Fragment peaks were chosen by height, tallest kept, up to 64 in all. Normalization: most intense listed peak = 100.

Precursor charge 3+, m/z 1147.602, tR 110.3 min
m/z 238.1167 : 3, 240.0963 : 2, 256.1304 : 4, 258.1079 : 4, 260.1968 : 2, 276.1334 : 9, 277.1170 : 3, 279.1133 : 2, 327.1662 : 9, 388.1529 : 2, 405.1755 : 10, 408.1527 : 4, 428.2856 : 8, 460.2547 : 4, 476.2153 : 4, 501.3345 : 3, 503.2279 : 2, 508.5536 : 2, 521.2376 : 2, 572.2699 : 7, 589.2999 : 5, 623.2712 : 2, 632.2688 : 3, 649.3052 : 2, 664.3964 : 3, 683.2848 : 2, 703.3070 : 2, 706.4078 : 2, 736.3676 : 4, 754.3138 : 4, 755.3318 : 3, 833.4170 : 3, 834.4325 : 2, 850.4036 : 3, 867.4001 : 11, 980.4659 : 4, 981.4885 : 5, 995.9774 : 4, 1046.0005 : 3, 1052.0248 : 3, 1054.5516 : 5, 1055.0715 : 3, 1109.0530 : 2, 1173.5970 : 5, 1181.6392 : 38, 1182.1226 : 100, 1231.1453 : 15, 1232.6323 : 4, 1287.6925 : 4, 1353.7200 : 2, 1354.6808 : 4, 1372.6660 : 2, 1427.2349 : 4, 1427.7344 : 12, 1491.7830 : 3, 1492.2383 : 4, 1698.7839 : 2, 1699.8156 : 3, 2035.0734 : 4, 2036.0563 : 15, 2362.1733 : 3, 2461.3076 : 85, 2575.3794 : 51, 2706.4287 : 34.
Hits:
1. LAFQEFMIVPSAAPSFSEALRQGAEVYQILK - 90%
Monoisotopic mass: 3439.7850 Da
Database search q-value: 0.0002
Protein's organism: Sordaria macrospora
Observed mass: 3439.784 Da
Order not fixed by the main ion series: L1-Q4, P10-A13, P14-V26, Q28-I29, L30-K31
What each peak is:
* 238.1167 = internal PSA-H2O
* 240.0963 = internal GAE-H2O
* 256.1304 = internal PSA
* 258.1079 = internal GAE
* 260.1968 = y2
* 327.1662 = internal PSAA
* 405.1755 = internal FQE
* 460.2547 = b4
* 476.2153 = internal AFQE
* 501.3345 = y4
* 521.2376 = internal EFMI
* 572.2699 = b5-NH3
* 589.2999 = b5
* 664.3964 = y5
* 736.3676 = b6
* 867.4001 = b7
* 1181.6392 = y22++
* 1231.1453 = y23++
* 1287.6925 = y24++
* 2036.0563 = y18
* 2461.3076 = y23

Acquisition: The sample under study is from Sordaria macrospora. Experimental condition: strain: R19027 (wild type); genotype: wild type; genome: PRJNA391581; material: mycelium; time: 7 days; medium: BMM liquid medium; method: trypsin digestion, pH 8. Digestion enzyme: trypsin.